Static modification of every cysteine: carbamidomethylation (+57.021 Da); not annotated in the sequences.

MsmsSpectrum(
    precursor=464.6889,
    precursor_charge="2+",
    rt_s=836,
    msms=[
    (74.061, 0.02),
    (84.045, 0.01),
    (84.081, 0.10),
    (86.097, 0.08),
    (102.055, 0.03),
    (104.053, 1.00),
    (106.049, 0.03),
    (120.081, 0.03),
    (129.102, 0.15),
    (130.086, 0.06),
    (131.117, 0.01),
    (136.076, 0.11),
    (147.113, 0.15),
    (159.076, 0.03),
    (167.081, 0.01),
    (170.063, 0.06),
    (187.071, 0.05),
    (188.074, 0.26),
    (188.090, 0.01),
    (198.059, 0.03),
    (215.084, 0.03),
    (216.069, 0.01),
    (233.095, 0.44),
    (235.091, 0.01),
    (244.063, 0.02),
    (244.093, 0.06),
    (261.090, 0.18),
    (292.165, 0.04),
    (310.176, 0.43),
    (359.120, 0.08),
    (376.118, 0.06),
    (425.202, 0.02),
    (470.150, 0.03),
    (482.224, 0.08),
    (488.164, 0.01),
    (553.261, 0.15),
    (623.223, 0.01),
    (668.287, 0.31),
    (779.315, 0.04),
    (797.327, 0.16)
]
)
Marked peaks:
* 147.113 = y1
* 310.176 = y2
* 425.202 = y3
* 482.224 = y4
* 553.261 = y5
* 668.287 = y6
* 797.327 = y7
* 261.090 = b2
* 376.118 = b3
* 129.102 = y1-H2O
* 130.086 = y1-NH3
* 292.165 = y2-H2O
* 779.315 = y7-H2O
* 233.095 = a2
* 159.076 = DA-CO internal
* 187.071 = DA internal
* 244.093 = DAG internal
* 359.120 = DAGD internal
* 84.045 = immonium E-H2O
* 84.081 = immonium K-NH3
* 102.055 = immonium E
* 104.053 = immonium M
* 136.076 = immonium Y
Peptide call: MEDAGDYK
Confidence: confident, 99%
Formula: C38H57N9O16S | Calculated monoisotopic mass: 927.3644 Da | Mass error: -1.2 ppm | Source protein: SLAM family member 5 (CD84, Q9UIB8) | Location: 101-108 | Protein's organism: Homo sapiens | Precursor neutral mass: 927.363 Da

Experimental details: Sample source (organism): Homo sapiens. Sample conditions: material: peripheral blood mononuclear cell nuclear extract; treatment: none (nuclear proteome); extract: nuclear extract, FASP digest; method: label-free, SAX fractionation; fraction: SAX pH 5. Protein digestion was performed with trypsin. Fragmentation type: HCD.